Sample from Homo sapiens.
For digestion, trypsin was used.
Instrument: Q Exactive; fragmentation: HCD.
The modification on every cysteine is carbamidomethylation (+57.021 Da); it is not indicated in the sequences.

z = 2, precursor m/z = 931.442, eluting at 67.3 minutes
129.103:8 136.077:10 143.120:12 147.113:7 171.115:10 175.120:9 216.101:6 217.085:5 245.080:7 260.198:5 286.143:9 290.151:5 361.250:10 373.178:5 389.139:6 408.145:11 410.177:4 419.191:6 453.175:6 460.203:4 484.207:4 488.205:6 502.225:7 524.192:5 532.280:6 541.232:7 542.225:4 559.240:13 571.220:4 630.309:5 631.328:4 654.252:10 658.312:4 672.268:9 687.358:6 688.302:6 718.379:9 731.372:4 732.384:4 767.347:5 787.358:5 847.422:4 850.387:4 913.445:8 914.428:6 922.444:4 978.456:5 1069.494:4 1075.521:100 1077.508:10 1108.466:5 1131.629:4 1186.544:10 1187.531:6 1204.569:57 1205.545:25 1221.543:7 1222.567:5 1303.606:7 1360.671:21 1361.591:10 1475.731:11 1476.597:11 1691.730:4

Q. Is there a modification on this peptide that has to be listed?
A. None to report.

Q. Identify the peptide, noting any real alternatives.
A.
* AVDTDGVEPMESVLEDR | 99%

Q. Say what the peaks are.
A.
  1075.521 y9
  1204.569 y10
  1360.671 y12
  559.240 b6
  143.120 a2
  1186.544 y10-H2O
  171.115 b2
  175.120 y1
  286.143 b3
  718.379 y6
  541.232 b6-H2O
  245.080 int. ED
  502.225 b5
  532.280 y4
  419.191 y3
  1187.531 y10-NH3
  290.151 y2
  217.085 int. DT
  787.358 b8
  978.456 y8
  373.178 int. TDGV
  658.312 b7
  847.422 y7
  922.444 precursor-H2O++
  1691.730 y15
  484.207 b5-H2O

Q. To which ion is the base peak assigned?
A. m/z 1075.521 corresponds to y9, i.e. the last 9 residues (PMESVLEDR), charge 1+.

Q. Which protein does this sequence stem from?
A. Glutamyl-tRNA(Gln) amidotransferase subunit C, mitochondrial (GATC, O43716), residues 69 to 85.

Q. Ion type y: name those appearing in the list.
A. y1, y2, y3, y4, y6, y7, y8, y9, y10, y12 and y15.